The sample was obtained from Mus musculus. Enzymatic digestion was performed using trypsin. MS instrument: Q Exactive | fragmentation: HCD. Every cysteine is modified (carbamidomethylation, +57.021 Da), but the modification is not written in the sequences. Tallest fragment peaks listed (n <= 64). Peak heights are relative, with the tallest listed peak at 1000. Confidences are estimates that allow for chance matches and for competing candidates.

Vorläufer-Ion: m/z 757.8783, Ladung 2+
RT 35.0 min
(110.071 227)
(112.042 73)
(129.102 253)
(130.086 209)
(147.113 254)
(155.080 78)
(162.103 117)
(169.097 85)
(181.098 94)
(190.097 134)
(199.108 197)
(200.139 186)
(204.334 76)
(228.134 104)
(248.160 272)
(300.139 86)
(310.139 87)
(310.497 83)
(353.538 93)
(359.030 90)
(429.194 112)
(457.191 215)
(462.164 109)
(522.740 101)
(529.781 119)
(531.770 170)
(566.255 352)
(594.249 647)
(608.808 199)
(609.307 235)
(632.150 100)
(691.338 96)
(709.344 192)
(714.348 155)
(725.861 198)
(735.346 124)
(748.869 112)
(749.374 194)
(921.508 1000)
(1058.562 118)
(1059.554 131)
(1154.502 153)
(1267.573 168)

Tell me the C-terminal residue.
Residue: lysine (K).

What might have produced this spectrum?
PTEEHPAYTQITK
Confidence: 0.99

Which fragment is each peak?
921.508 → y8
594.249 → b5
566.255 → a5
248.160 → y2
147.113 → y1
129.102 → y1-H2O
110.071 → Imm-H
457.191 → b4
130.086 → y1-NH3
199.108 → b2
749.374 → precursor-NH3++
709.344 → y12++
1267.573 → b11
1154.502 → b10
529.781 → y9++
1058.562 → y9
748.869 → precursor-H2O++
429.194 → a4
181.098 → b2-H2O
310.139 → b3-H2O
169.097 → internal-PA